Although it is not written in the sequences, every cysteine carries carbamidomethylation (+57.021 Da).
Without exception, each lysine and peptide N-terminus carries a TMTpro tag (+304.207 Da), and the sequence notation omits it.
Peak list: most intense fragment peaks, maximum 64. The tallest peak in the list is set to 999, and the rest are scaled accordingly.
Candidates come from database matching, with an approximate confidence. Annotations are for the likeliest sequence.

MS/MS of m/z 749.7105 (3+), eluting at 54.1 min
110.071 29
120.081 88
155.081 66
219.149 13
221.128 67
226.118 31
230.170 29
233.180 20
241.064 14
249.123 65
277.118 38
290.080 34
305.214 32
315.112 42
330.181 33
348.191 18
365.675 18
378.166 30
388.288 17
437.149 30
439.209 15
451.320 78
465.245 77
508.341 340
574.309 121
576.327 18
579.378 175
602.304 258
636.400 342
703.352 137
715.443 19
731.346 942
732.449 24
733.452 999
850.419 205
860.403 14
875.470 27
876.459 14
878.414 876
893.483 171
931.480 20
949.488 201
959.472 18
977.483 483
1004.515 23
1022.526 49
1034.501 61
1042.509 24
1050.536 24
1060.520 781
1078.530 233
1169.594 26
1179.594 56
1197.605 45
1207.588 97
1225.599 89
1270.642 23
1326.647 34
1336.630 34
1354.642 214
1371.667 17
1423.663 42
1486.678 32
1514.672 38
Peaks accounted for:
- y1 +K, 451.320
- y2 +G, 508.341
- y3 +A, 579.378
- y4 +G, 636.400
- y5 +P, 733.452
- y6 +C, 893.483
- y7 +E, 1022.526
- y8 +F, 1169.594
- y9 +T, 1270.642
- b1 +C, 465.245
- b2 +H, 602.304
- b3 +E, 731.346
- b4 +F, 878.414
- b5 +V, 977.483
- b6 +T, 1078.530
- b7 +F, 1225.599
- b8 +E, 1354.642
- b9 +C, 1514.672
- y6-NH3, 876.459
- y7-H2O, 1004.515
- b4-H2O, 860.403
- b5-H2O, 959.472
- b6-H2O, 1060.520
- b7-H2O, 1207.588
- b8-H2O, 1336.630
- a2, 574.309
- a3, 703.352
- a4, 850.419
- a5, 949.488
- a6, 1050.536
- a7, 1197.605
- a8, 1326.647
- a9, 1486.678
- internal PG, 155.081
- internal TF-CO, 221.128
- internal PGA, 226.118
- internal TF, 249.123
- internal EF, 277.118
- internal EC, 290.080
- internal CPG, 315.112
- internal FVT-H2O, 330.181
- internal FVT, 348.191
- internal TFE, 378.166
- internal FEC, 437.149
- imm. H, 110.071
- imm. F, 120.081
- cleaved tag, 305.214
Best match: CHEFVTFECPGAGK
Est. probability: 99%
Monoisotopic mass: 2246.1109 Da | Share of listed intensity explained: 95% | Protein: Protein kinase C gamma type (Prkcg, P63319) | Protein positions: 77-90 | Species: Rattus norvegicus | Measured neutral mass: 2246.110 Da | Stretches of unproven order: none

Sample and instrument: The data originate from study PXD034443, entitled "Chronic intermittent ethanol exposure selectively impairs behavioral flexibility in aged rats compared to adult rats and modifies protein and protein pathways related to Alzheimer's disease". Organism(s): Rattus norvegicus. The sample: material: hippocampus; time: aged (70 weeks old at start); tmt mix: ethanol gavage and water gavage rats; fraction: 1. Enzyme used for proteolysis: trypsin. Mass spectrometer used: Q Exactive HF.